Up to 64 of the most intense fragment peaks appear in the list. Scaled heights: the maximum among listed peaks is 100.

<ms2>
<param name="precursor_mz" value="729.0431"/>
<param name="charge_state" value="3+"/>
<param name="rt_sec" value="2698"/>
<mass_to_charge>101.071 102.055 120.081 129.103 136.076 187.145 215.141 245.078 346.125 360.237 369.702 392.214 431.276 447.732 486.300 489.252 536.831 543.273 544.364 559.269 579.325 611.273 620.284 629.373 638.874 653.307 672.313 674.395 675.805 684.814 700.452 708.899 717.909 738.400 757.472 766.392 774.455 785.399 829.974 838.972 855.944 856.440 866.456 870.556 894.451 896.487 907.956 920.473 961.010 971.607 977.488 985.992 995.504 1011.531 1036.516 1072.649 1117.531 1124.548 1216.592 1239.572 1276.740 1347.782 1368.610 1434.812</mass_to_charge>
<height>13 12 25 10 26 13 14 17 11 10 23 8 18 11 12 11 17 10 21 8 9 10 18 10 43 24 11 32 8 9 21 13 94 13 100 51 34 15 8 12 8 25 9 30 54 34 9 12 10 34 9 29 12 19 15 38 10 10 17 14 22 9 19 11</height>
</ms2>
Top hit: unidentified

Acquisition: Sample source (organism): Desulfofundulus sp. TPOSR. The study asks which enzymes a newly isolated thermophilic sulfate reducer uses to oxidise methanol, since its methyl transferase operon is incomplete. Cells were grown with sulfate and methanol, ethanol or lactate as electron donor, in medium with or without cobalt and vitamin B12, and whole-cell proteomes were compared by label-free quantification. Sample details: strain: TPOSR (DSM 110707); genome: GCF_011393055.1; material: cells; treatment: lactate (20 mM) as electron donor; time: mid-exponential phase. Proteins were proteolysed with trypsin. The measurements used Orbitrap Exploris 480 as the mass spectrometer and HCD for fragmentation.